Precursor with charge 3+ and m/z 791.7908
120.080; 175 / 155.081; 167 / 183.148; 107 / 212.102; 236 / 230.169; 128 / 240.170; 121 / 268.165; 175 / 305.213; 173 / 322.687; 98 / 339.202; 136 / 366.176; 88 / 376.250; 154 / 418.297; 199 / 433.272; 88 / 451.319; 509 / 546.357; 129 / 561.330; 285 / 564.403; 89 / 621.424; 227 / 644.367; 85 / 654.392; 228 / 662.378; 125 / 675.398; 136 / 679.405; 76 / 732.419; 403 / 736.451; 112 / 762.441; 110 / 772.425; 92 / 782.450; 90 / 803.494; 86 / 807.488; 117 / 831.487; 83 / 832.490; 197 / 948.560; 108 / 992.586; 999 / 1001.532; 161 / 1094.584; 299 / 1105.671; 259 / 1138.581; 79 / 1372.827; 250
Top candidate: (tmtpro)-AGQTQPNPGILPIQPALTPR (90%)
PTMs: a TMTpro tag on the N-terminus; Precursor mass error: +0.2 ppm; Protein's organism: Mus musculus; Observed mass: 2372.351 Da
Fragment ions: 268.165 int(PGI); 305.213 cleaved tag; 339.202 int(PIQ); 366.176 int(PNPG); 376.250 b1; 433.272 b2; 561.330 b3; 644.367 b4-H2O; 654.392 y6; 662.378 b4; 772.425 b5-H2O; 782.450 y7; 992.586 y9; 1001.532 b7; 1105.671 y10; 1138.581 b9-NH3; 1372.827 y13

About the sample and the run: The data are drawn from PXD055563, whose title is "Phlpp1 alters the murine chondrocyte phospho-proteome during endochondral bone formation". This one is from Mus musculus. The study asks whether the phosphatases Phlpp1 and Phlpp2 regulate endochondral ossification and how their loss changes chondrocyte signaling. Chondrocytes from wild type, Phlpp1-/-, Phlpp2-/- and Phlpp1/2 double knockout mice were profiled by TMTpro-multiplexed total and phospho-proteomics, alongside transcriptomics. The sample: material: chondrocytes; extract: total protein (unenriched); fraction: 10. Protein digestion was performed with trypsin. The measurements were made on Orbitrap Fusion Lumos.